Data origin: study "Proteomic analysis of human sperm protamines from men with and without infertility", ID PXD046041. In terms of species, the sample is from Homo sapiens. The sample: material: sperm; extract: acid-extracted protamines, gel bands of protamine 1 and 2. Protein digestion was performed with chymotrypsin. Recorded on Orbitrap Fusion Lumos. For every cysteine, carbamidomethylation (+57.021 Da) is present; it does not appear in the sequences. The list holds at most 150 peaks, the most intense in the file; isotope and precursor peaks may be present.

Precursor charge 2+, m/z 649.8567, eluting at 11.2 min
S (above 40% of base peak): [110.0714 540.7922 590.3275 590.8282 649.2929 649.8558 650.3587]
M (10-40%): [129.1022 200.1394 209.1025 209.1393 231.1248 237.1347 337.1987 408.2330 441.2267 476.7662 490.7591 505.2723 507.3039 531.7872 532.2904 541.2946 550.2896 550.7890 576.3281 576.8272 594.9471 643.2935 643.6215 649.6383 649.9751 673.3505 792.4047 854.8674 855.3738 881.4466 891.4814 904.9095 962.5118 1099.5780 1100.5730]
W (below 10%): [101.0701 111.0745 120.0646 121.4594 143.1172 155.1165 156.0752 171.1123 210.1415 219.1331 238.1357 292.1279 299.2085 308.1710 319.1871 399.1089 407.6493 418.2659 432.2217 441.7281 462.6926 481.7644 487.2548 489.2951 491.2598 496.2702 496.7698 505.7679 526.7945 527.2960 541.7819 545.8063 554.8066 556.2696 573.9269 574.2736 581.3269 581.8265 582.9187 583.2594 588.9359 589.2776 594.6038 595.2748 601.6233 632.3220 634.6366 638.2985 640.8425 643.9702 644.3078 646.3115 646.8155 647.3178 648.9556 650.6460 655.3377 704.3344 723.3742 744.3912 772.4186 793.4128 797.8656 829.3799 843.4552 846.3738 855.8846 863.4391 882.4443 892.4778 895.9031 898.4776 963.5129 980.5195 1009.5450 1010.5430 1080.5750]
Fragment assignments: 110.0714 [immonium H], 111.0745 [immonium H+i], 120.0646 [y1], 143.1172 [int. AV-CO], 171.1123 [int. AV], 200.1394 [b2], 209.1025 [int. HA], 219.1331 [y2], 299.2085 [int. KAV], 308.1710 [int. HAV], 319.1871 [b3-H2O], 337.1987 [b3], 408.2330 [b4], 418.2659 [y4], 432.2217 [b9-H2O(2+)], 441.2267 [b9(2+)], 441.7281 [b9(2+)+i], 481.7644 [y10(2+)], 489.2951 [b5-H2O], 496.2702 [b10-H2O(2+)], 496.7698 [b10-H2O(2+)+i], 505.2723 [b10(2+)], 507.3039 [b5], 531.7872 [b11-H2O(2+)], 532.2904 [b11-H2O(2+)+i], 540.7922 [b11(2+)], 541.2946 [b11(2+)+i], 541.7819 [y11-NH3(2+)], 550.2896 [y11(2+)], 550.7890 [y11(2+)+i], 576.3281 [y6], 581.3269 [b12-H2O(2+)], 581.8265 [b12-H2O(2+)+i], 590.3275 [b12(2+)], 590.8282 [b12(2+)+i], 640.8425 [precursor-H2O(2+)], 649.8558 [precursor(2+)], 650.3587 [precursor(2+)+i], 723.3742 [b7], 792.4047 [y8], 793.4128 [y8+i], 863.4391 [b9-H2O], 881.4466 [b9], 882.4443 [b9+i], 891.4814 [y9], 892.4778 [y9+i], 962.5118 [y10], 963.5129 [y10+i], 1009.5450 [b10], 1010.5430 [b10+i], 1080.5750 [b11], 1099.5780 [y11], 1100.5730 [y11+i]
Best hit: AKHAVSEGTKAVT (99%)
Mods: none; Calculated monoisotopic mass: 1297.6990 Da; Precursor error: -0.1 ppm; Backbone bonds with an ion: 9 of 12; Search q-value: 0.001; Observed mass: 1297.699 Da; Order not fixed by the main ion series: A1-K2, S6-E7, G8-T9